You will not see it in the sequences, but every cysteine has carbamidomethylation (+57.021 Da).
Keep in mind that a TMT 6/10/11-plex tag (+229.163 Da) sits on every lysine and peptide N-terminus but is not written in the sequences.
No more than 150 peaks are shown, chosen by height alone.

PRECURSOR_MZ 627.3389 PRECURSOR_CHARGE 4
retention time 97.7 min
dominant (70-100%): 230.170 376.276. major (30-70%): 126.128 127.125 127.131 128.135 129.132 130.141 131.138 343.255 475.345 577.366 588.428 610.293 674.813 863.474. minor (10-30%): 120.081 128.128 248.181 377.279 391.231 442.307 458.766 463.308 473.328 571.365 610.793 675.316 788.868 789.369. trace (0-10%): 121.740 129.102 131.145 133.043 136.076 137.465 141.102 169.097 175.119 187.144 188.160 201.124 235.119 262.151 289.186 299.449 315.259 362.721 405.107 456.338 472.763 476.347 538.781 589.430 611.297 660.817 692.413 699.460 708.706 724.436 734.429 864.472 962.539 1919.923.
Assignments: 120.081: immonium F, 126.128: tag reporter, 127.125: tag reporter, 127.131: tag reporter, 128.128: tag reporter, 128.135: tag reporter, 129.132: tag reporter, 130.141: tag reporter, 131.138: tag reporter, 131.145: tag reporter, 133.043: immonium C(cam), 136.076: immonium Y, 230.170: cleaved tag, 235.119: internal PH, 289.186: b3++, 315.259: a1, 343.255: b1, 362.721: b4++, 376.276: y1, 377.279: y1 M+1, 391.231: b5++, 405.107: internal CDE, 472.763: b6++, 475.345: y2, 476.347: y2 M+1, 577.366: b3, 588.428: y3, 589.430: y3 M+1, 610.293: b8++, 610.793: b8++ M+1, 611.297: b8++ M+2, 674.813: b9++, 675.316: b9++ M+1, 699.460: y4-NH3, 724.436: b4, 788.868: b11++, 789.369: b11++ M+1
Peptide candidates:
1. IPHFGYCDEIDLTQLVK 99%
Modifications: only the fixed ones | Elemental formula: C109[13C]8H182N24[15N]2O32S | Mass error: -3.1 ppm | Explained intensity: 80% | Cleavages seen: 11 of 16 | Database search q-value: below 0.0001 | Protein match: Lipoamide acyltransferase component of branched-chain alpha-keto acid dehydrogenase complex, mitochondrial (Dbt, P53395) | Protein's organism: Mus musculus | Observed mass: 2505.326 Da

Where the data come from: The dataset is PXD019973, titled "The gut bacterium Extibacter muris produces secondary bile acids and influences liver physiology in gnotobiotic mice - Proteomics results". organism=Mus musculus. The sample: material: liver. Digestion enzyme: trypsin. The data come from Q Exactive HF.